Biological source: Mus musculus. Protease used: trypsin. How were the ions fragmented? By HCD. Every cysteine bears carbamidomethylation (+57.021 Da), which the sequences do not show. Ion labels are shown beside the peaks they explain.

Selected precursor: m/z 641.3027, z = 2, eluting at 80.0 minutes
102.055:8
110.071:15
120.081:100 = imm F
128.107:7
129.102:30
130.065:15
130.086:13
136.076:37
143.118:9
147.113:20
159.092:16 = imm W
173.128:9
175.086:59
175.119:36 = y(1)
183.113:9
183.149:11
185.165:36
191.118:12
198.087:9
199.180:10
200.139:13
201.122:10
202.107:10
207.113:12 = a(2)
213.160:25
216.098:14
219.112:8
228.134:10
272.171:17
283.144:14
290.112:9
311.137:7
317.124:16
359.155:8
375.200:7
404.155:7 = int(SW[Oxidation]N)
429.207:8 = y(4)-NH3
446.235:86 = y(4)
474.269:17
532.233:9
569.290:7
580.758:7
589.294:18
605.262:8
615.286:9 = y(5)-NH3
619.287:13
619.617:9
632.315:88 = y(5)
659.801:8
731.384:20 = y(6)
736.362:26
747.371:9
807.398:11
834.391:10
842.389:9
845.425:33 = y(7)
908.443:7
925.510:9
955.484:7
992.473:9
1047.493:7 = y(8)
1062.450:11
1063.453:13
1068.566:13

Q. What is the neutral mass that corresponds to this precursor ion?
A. It comes to 1280.591 Da, via (m/z − 1.00728) × 2.

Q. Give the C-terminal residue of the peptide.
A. R, that is, arginine.

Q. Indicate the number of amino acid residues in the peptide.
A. Its length is 10 residues.

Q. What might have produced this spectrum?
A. FSW[Oxidation]NVWPSSR 90%

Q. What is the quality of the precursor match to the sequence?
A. The expected m/z is 641.3042, making the error -2.3 ppm.

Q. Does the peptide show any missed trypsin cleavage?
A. No, none.

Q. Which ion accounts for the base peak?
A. m/z 120.081 represents imm F, namely the immonium ion of phenylalanine.